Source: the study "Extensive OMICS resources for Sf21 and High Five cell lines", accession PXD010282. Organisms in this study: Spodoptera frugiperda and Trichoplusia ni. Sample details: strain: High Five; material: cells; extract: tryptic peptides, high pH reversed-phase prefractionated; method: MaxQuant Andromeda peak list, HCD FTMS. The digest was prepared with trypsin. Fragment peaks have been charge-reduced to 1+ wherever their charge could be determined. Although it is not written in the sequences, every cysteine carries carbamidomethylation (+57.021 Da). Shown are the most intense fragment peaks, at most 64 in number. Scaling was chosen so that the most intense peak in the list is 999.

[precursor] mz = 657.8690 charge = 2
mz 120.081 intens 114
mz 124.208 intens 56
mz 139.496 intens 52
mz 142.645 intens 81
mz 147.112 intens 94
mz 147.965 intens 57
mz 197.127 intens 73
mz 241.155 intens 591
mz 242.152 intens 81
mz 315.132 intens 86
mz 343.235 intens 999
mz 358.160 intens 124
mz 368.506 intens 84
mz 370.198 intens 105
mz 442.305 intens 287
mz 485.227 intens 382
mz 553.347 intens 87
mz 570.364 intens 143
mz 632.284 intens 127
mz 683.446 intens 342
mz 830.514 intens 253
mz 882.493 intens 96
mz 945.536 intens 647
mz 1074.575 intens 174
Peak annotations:
120.081 immonium F
147.112 y1
197.127 internal VP
241.155 b2
242.152 internal LQ
343.235 y3
358.160 internal IED
370.198 b3
442.305 y4
485.227 b4
570.364 y5
632.284 b5
683.446 y6
830.514 y7
945.536 y8
1074.575 y9
Call: [Formyl]-VIEDFLQVPVK
Estimated confidence: 90%
Error: +0.3 ppm; Intensity explained: 88%; Backbone bonds with an ion: 8 of 10; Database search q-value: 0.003; From protein: Adenylosuccinate synthetase (LOC113504856, A0A7E5WS57); Protein positions: 308-318; Residues whose order the peaks leave open: V1-I2, P9-V10